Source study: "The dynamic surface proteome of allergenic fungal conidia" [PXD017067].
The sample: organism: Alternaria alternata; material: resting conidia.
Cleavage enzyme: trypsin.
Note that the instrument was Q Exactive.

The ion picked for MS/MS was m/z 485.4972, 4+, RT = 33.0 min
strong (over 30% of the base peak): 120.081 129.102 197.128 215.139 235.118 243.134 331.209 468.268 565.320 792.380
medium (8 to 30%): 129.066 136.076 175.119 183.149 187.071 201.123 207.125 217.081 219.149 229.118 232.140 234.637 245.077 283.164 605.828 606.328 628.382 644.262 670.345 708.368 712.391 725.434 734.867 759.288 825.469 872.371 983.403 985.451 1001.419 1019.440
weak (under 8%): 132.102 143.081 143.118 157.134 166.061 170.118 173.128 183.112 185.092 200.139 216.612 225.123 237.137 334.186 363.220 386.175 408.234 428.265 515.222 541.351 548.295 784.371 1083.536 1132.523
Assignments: [(175.12, "y1"), (232.14, "y2"), (331.21, "y3"), (468.27, "y4"), (234.64, "y4(2+)"), (565.32, "y5"), (283.16, "y5(2+)"), (712.39, "y6"), (825.47, "y7"), (605.83, "y10(2+)"), (670.35, "y11(2+)"), (734.87, "y12(2+)"), (792.38, "y13(2+)"), (243.13, "b2"), (548.30, "y5-NH3"), (225.12, "b2-H2O"), (215.14, "a2"), (201.12, "ID-CO internal"), (207.13, "PH-CO internal"), (217.08, "DE-CO internal"), (229.12, "ID internal"), (235.12, "PH internal"), (245.08, "DE internal"), (334.19, "PHV internal"), (386.18, "NRD internal"), (515.22, "ENRD internal"), (120.08, "imm F"), (606.33, "y10(2+) 13C")]
First choice: IEIDEENRDIFPHVGR, probability 99%
Modifications: none
Elemental formula: C84H131N25O28
Precursor error: +0.1 ppm
Intensity explained: 65%
Cleavages seen: 12 of 15
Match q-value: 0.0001